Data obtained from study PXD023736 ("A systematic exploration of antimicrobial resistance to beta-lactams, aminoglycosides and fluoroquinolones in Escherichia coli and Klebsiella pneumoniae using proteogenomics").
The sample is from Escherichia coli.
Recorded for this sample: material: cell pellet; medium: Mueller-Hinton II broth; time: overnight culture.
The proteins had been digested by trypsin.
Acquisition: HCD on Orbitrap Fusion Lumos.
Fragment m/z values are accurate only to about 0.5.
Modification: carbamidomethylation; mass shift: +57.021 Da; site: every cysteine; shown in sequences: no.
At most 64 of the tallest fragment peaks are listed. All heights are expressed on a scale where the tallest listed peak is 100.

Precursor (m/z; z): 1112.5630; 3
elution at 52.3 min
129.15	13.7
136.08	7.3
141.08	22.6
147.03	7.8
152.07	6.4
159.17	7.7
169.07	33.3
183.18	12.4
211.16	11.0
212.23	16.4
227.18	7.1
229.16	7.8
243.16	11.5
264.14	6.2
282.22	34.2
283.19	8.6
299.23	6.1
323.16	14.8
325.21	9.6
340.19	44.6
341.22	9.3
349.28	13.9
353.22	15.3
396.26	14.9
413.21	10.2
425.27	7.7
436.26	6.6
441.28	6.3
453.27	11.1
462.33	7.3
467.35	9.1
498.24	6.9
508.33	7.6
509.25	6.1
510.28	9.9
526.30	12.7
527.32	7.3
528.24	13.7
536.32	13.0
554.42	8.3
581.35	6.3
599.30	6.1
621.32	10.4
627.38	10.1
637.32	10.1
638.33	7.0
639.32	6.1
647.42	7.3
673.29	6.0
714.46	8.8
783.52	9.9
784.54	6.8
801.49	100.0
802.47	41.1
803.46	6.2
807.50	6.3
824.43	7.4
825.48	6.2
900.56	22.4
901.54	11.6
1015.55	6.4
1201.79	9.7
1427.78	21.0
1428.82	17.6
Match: APLANNGSVLEQSTPNKWPEWDVPGGQLTTK picked at isotope +1
Conf.: favoured, 80%
Other candidates: APLANN(+0.98)GSVLEQSTPNKWPEWDVPGGQLTTK [outside chance, 5%]
Protein's organism: Escherichia coli; Measured neutral mass: 3334.667 Da (M+1 peak)
Fragment matches under the best match: 147.03 [y1], 349.28 [y3], 462.33 [y4], 647.42 [y6], 801.49 [y8], 900.56 [y9], 1015.55 [y10], 508.33 [y10^2], 1201.79 [y11], 1427.78 [y13], 169.07 [b2], 282.22 [b3], 353.22 [b4], 467.35 [b5], 581.35 [b6], 824.43 [b9], 129.15 [y1-H2O], 783.52 [y8-H2O], 264.14 [b3-H2O], 621.32 [b7-NH3], 141.08 [a2], 325.21 [a4], 714.46 [y13^2 or y19^3], 159.17 [W immonium], 802.47 [y8 iso1], 901.54 [y9 iso1], 1428.82 [y13 iso1]